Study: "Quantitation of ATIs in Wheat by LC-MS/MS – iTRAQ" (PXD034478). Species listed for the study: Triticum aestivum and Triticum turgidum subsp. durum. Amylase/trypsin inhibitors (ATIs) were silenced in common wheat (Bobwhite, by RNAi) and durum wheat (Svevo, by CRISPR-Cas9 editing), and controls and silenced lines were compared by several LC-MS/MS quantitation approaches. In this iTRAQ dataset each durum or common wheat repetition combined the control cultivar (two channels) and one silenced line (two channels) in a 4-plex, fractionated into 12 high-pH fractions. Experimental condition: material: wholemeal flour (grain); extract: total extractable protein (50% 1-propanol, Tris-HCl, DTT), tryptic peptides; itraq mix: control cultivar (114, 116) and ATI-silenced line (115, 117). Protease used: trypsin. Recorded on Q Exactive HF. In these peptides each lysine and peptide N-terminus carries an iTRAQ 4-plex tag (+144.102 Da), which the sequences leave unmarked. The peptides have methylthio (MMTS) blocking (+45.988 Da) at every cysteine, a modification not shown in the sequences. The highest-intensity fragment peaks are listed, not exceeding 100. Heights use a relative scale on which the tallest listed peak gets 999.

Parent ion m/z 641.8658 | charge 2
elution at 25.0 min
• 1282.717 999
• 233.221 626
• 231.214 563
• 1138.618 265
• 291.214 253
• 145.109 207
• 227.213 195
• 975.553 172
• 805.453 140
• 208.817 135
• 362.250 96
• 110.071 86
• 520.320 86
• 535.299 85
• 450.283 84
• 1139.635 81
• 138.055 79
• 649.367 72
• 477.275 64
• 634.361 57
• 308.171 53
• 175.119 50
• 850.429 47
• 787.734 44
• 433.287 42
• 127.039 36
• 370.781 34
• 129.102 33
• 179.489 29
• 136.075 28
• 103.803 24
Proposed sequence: YGLGVESAAK
Probability correct: 99%
Chemical formula: C52[13C]6H95N13[15N]2O17; Precursor mass error: -0.1 ppm; Matched intensity: 51%; Cleavages seen: 8 of 9; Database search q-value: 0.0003; Measured neutral mass: 1281.717 Da
Ion assignments: 1282.717: precursor; 291.214: y1; 145.109: tag ion; 975.553: y9; 805.453: y7; 362.250: y2; 520.320: y4; 535.299: b4; 450.283: a3; 649.367: y5; 634.361: b5; 308.171: b1; 850.429: b7; 433.287: y3; 136.075: imm(Y)